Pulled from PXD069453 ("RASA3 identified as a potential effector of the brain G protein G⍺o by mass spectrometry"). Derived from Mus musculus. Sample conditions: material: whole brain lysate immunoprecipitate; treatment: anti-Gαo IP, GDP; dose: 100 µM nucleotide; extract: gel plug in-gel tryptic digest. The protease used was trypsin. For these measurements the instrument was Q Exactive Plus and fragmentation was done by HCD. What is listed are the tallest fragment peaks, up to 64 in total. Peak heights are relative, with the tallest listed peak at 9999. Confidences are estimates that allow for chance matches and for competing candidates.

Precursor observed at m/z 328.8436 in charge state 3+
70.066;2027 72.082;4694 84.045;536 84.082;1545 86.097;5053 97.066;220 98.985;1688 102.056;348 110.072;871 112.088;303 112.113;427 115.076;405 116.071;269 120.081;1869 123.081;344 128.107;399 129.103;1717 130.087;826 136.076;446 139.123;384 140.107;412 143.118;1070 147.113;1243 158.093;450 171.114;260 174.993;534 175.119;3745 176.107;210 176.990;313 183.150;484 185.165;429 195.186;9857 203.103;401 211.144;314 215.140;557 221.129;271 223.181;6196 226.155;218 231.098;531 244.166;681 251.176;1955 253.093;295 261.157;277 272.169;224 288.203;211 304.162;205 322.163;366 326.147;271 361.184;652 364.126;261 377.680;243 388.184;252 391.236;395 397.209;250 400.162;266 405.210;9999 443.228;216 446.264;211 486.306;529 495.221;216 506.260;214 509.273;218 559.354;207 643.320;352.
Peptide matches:
- VLEHDFPK (0.99)
Error: +1.4 ppm | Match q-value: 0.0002 | Species: Mus musculus | Observed mass: 983.509 Da | Residues the ladder does not order: L2-E3
Identified fragments: 70.066 [immonium P] | 72.082 [immonium V] | 84.045 [immonium E-H2O] | 84.082 [immonium K-NH3] | 86.097 [immonium L/I] | 102.056 [immonium E] | 110.072 [immonium H] | 120.081 [immonium F] | 129.103 [y1-H2O] | 130.087 [y1-NH3] | 147.113 [y1] | 185.165 [a2] | 226.155 [y2-H2O] | 244.166 [y2] | 322.163 [y5(2+)] | 377.680 [y6-H2O(2+)] | 391.236 [y3] | 400.162 [internal HDF] | 443.228 [y7(2+)] | 495.221 [internal LEHD] | 506.260 [y4] | 643.320 [y5]